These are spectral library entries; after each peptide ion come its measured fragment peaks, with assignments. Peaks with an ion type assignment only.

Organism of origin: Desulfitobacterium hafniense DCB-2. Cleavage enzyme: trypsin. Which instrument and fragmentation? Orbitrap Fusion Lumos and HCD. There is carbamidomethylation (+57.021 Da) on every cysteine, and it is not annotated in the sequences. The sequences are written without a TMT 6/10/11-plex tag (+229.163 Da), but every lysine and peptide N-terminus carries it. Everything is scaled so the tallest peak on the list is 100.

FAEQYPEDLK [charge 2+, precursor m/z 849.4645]
120.081   2 "imm. F"
136.076   4 "imm. Y"
199.108   2 "int. PE-CO"
201.088   3 "int. AE"
227.103   3 "int. PE"
230.171   100 "whole tag"
240.099   2 "int. EQ-H2O"
258.109   3 "int. EQ"
329.147   5 "int. AEQ"
342.131   18 "int. PED"
349.245   24 "a1"
376.277   31 "y1"
377.240   44 "b1"
420.283   11 "a2"
448.278   31 "b2"
455.215   4 "int. PEDL"
489.362   66 "y2"
505.195   3 "int. YPED"
549.326   19 "a3"
577.321   63 "b3"
604.389   17 "y3"
677.385   30 "a4"
705.380   83 "b4"
715.422   3 "y4-H2O"
733.432   6 "y4"
812.475   3 "y5-H2O"
830.485   78 "y5"
840.449   29 "a5"
868.444   34 "b5"
993.549   21 "y6"
1066.543   3 "a7"
1094.539   5 "b7"
1103.597   2 "y7-H2O"
1104.582   5 "y7-NH3"
1121.608   6 "y7"
1192.540   2 "b8-NH3"
1209.567   24 "b8"
1250.650   5 "y8"
1321.688   7 "y9"
1322.654   3 "b9"
Confidence in the match: 99%

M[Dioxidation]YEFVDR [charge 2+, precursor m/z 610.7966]
112.087   5 "imm. R-NH3"
120.081   24 "imm. F"
136.076   9 "imm. Y"
158.093   16 "y1-NH3"
175.119   100 "y1"
230.171   67 "whole tag"
273.120   19 "y2-NH3"
290.147   7 "y2"
293.114   13 "int. YE"
365.207   8 "a1"
372.189   6 "y3-NH3"
393.202   34 "b1"
440.183   7 "int. YEF"
528.271   15 "a2"
536.285   21 "y4"
556.266   27 "b2"
657.313   26 "a3"
665.327   4 "y5"
685.308   88 "b3"
804.382   19 "a4"
828.391   14 "y6"
832.377   52 "b4"
903.453   4 "a5"
931.446   9 "b5"
1046.469   22 "b6"
Confidence in the match: 90%

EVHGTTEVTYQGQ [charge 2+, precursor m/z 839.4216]
110.072   6 "imm. H"
136.076   33 "imm. Y"
147.077   18 "y1"
186.088   7 "y2-H2O"
187.072   9 "y2-NH3"
204.098   10 "y2"
230.171   7 "whole tag"
231.098   9 "int. TE"
237.124   24 "int. TY-CO"
265.119   7 "int. TY"
292.130   15 "int. YQ"
314.147   20 "y3-H2O"
315.131   9 "y3-NH3"
331.219   7 "a1"
359.214   33 "b1"
418.729   54 "b6-H2O^2"
427.734   22 "b6^2"
430.288   14 "a2"
458.283   49 "b2"
483.250   63 "b7-H2O^2"
492.255   100 "b7^2"
532.784   7 "b8-H2O^2"
541.790   19 "b8^2"
567.348   15 "a3"
583.308   61 "b9-H2O^2"
595.342   56 "b3"
652.364   27 "b4"
725.417   10 "a5"
735.401   9 "b5-H2O"
753.412   23 "b5"
836.449   10 "b6-H2O"
854.460   15 "b6"
955.508   20 "a7"
965.492   14 "b7-H2O"
983.503   60 "b7"
1054.576   13 "a8"
1082.571   23 "b8"
1165.608   23 "b9-H2O"
1183.619   8 "b9"
Confidence in the match: 99%

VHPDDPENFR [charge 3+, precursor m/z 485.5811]
110.072   29 "imm. H"
120.081   6 "imm. F"
158.093   6 "y1-NH3"
175.120   17 "y1"
185.093   12 "int. PD-CO"
199.108   5 "int. PE-CO"
213.088   22 "int. PD"
227.104   7 "int. PE"
230.171   45 "whole tag"
233.653   6 "b2^2"
301.245   39 "a1"
305.162   4 "y2-NH3"
322.188   7 "y2"
328.115   23 "int. PDD"
329.240   83 "b1"
331.668   4 "y5^2"
339.694   10 "b4^2"
341.147   11 "int. PEN"
397.207   10 "b5^2"
419.205   6 "y3-NH3"
436.232   16 "y3"
438.305   24 "a2"
466.300   61 "b2"
488.216   3 "int. PENF"
547.264   3 "y4-H2O"
565.275   12 "y4"
644.317   3 "y5-H2O"
645.301   6 "y5-NH3"
662.328   100 "y5"
777.354   9 "y6"
793.407   3 "b5"
892.381   12 "y7"
989.434   3 "y8"
990.438   4 "y8 M+1"
Confidence in the match: 99%

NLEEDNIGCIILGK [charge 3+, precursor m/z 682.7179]
133.044   10 "imm. C(cam)"
199.181   6 "int. II-CO"
218.060   9 "int. GC"
227.067   2 "int. ED-H2O"
227.176   2 "int. II"
230.078   5 "int. DN"
230.171   17 "whole tag"
245.078   2 "int. ED"
246.128   7 "int. CI-CO"
274.123   3 "int. CI"
331.145   5 "int. IGC"
341.111   2 "int. EDN-H2O"
344.215   10 "b1"
359.121   2 "int. EDN"
376.278   15 "y1"
429.304   4 "a2"
433.300   100 "y2"
457.300   14 "b2"
546.384   70 "y3"
558.348   3 "a3"
586.343   26 "b3"
659.469   38 "y4"
687.391   2 "a4"
697.375   2 "b4-H2O"
715.386   18 "b4"
772.553   7 "y5"
812.403   3 "b5-H2O"
830.413   44 "b5"
916.461   7 "a6"
926.446   5 "b6-H2O"
927.437   6 "b6-NH3"
932.584   2 "y6"
944.456   94 "b6"
989.606   5 "y7"
1029.546   6 "a7"
1057.541   16 "b7"
1097.540   2 "b8-NH3"
1114.562   21 "b8"
1246.598   7 "a9"
1257.569   2 "b9-NH3"
1274.593   13 "b9"
1387.677   2 "b10"
1388.680   2 "b10 M+1"
Confidence in the match: 99%

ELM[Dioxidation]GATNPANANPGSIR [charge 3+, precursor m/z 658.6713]
141.103   10 "int. PA-CO"
158.093   7 "y1-NH3"
169.098   13 "int. PA"
175.120   44 "y1"
186.088   6 "int. AN"
212.104   18 "int. NP"
216.099   11 "int. TN"
230.171   49 "whole tag"
283.141   16 "int. NPA"
359.215   7 "b1"
432.258   7 "y4"
472.298   10 "b2"
512.286   17 "y5-NH3"
529.312   59 "y5"
626.327   8 "y6-NH3"
635.330   8 "b3"
643.354   34 "y6"
692.351   54 "b4"
714.392   32 "y7"
735.392   7 "a5"
763.390   15 "b5"
811.410   17 "y8-NH3"
828.436   100 "y8"
846.426   8 "b6-H2O"
864.434   10 "b6"
882.449   8 "y9-NH3"
899.472   26 "y9"
960.465   8 "b7-H2O"
978.481   41 "b7"
996.526   65 "y10"
1093.549   6 "y11-NH3"
Confidence in the match: 90%